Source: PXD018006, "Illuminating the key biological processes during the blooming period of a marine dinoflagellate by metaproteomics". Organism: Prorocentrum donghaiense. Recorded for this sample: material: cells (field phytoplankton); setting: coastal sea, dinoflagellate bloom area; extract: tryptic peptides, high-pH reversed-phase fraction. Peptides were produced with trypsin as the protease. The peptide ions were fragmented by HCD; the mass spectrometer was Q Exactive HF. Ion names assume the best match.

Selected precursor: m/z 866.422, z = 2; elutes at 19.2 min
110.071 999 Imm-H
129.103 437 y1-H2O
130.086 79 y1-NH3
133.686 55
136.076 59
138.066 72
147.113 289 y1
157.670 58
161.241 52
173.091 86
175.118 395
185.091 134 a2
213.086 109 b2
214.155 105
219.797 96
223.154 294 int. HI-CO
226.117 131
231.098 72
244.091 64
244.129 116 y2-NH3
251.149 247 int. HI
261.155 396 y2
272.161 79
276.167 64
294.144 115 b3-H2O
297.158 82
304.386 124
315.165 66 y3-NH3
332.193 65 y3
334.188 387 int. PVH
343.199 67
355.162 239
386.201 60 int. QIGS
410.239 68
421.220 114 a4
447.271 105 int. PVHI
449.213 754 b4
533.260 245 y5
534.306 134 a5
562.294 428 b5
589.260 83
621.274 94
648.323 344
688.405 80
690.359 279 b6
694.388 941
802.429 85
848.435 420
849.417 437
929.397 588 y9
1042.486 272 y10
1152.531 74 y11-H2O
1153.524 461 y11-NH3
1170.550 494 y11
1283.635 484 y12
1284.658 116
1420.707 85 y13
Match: DPVHIQIGSHDNSANK, firm
Elemental formula: C72H114N24O26 | Calculated mass: 1730.8336 Da | Backbone bonds with an ion: 10 of 15 | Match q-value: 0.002 | Measured neutral mass: 1730.829 Da